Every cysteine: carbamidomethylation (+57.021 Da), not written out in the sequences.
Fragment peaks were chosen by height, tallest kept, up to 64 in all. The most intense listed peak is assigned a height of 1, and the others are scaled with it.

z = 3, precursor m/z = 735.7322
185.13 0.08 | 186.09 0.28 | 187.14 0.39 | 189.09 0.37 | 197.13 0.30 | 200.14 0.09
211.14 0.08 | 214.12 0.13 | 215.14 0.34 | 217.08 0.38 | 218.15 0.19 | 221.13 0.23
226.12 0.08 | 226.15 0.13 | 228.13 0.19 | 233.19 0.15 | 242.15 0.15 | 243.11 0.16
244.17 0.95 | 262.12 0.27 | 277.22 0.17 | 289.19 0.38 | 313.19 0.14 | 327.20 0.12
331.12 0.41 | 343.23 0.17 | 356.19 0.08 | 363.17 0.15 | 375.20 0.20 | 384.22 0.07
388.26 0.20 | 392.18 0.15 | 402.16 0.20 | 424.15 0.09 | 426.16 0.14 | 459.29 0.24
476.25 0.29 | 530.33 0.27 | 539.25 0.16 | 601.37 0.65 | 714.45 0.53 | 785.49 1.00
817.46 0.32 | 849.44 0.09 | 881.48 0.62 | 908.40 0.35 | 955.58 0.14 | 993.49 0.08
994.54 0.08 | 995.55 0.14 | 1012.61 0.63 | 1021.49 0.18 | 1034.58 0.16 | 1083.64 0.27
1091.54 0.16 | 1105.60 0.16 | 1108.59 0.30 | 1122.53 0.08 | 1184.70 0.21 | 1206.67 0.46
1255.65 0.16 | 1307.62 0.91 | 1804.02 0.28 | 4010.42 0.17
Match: no peptide assigned

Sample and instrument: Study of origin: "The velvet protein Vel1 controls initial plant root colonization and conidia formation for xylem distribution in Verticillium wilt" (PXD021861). Sampled organism(s): Verticillium dahliae JR2. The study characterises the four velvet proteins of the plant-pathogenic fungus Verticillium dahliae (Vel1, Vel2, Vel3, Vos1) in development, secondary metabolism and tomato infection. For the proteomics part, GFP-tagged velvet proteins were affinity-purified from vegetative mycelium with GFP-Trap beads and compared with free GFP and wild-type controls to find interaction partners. Conditions of this sample: strain: JR2; material: mycelium; medium: potato dextrose medium; time: 72 h growth; extract: GFP-Trap affinity pull-down. Enzyme used for proteolysis: trypsin. The data come from Q Exactive HF. These are deconvoluted peaks, so an ion of higher charge, the precursor included, can appear at its 1+ m/z.